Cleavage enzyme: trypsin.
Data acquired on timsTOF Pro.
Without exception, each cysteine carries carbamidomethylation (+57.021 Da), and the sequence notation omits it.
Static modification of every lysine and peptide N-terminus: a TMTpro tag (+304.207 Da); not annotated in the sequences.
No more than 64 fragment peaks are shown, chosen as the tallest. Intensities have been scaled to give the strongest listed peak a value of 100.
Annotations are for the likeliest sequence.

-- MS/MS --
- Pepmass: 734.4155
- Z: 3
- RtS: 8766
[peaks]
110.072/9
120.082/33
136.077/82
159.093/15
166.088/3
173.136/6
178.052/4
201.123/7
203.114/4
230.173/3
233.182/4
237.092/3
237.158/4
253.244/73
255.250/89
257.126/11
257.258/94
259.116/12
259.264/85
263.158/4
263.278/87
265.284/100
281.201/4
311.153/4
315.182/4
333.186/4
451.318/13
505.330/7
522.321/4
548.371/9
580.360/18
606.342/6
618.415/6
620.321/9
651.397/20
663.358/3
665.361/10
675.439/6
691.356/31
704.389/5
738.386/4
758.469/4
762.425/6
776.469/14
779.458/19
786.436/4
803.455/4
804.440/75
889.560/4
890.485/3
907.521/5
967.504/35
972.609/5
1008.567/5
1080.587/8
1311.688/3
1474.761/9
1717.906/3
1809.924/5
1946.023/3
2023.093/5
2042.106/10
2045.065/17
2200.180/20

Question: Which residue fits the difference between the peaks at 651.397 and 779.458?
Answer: The difference is 128.061, which corresponds to glutamine (Q), residue mass 128.059.

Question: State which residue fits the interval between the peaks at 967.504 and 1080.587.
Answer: Observed difference: 113.083. Matching residue: leucine or isoleucine (L/I). Residue mass: 113.084.

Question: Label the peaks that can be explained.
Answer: 136.08 = Y immonium | 451.32 = y1 | 580.36 = y2 | 620.32 = b3 | 651.40 = y3 | 663.36 = a4 | 691.36 = b4 | 762.43 = y4-NH3 | 779.46 = y4 | 786.44 = b5-H2O | 804.44 = b5 | 890.49 = y5-NH3 | 907.52 = y5 | 967.50 = b6 | 1008.57 = y6 | 1080.59 = b7

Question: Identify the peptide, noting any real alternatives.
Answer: AEDALYLLTQQAEK
Certainty: 99%

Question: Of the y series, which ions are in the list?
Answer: y1, y2, y3, y4, y5 and y6.